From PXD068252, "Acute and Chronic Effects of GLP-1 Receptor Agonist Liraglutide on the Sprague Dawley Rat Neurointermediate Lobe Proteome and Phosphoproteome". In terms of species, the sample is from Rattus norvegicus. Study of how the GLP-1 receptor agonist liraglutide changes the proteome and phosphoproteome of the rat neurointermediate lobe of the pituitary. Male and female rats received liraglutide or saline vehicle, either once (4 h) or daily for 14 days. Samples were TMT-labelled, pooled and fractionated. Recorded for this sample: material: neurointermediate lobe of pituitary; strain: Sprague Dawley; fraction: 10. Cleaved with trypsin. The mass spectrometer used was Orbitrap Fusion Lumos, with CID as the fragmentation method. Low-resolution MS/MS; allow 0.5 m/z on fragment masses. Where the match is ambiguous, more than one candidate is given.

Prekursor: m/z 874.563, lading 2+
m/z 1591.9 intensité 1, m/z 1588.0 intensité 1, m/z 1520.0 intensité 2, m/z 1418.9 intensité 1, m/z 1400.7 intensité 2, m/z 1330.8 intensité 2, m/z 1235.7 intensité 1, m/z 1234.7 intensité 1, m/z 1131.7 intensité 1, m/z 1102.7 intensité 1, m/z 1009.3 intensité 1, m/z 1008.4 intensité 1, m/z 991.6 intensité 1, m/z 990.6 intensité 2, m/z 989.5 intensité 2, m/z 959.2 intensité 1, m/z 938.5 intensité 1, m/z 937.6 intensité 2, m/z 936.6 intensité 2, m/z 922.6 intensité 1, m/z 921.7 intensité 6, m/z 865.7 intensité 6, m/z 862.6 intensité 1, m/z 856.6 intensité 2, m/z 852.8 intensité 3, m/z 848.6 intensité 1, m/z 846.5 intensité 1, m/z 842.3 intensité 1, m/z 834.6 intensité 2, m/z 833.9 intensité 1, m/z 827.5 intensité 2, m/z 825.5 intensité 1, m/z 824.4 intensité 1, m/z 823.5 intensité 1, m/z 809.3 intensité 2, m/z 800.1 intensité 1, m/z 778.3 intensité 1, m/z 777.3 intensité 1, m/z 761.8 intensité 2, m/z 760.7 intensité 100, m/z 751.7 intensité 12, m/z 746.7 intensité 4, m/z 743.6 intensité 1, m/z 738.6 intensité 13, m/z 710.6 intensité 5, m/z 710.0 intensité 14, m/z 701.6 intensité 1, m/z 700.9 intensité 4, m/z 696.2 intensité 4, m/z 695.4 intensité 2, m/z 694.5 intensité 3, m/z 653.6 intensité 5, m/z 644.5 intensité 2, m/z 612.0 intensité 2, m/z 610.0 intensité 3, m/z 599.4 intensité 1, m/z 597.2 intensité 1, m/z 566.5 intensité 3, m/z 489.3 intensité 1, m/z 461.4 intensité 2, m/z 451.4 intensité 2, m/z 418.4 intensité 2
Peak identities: 760.7: b9++, 710.0: b8++, 751.7: b9-H2O++, 921.7: b3, 865.7: parent-H2O++, 653.6: b7++, 610.0: b6++, 566.5: b5++, 827.5: y8, 1520.0: b9, 418.4: b1, 922.6: b3 13C
Potential peptides:
  (+304.21)-LAK(+304.21)PLSSLTPL (0.95)
  (+304.21)-IAK(+304.21)PLSSLTPL (0.05)
Formula: C69[13C]14H144N14[15N]4O21 | Theoretical neutral mass: 1747.1105 Da | Intensity explained: 61% | Neutral mass: 1747.111 Da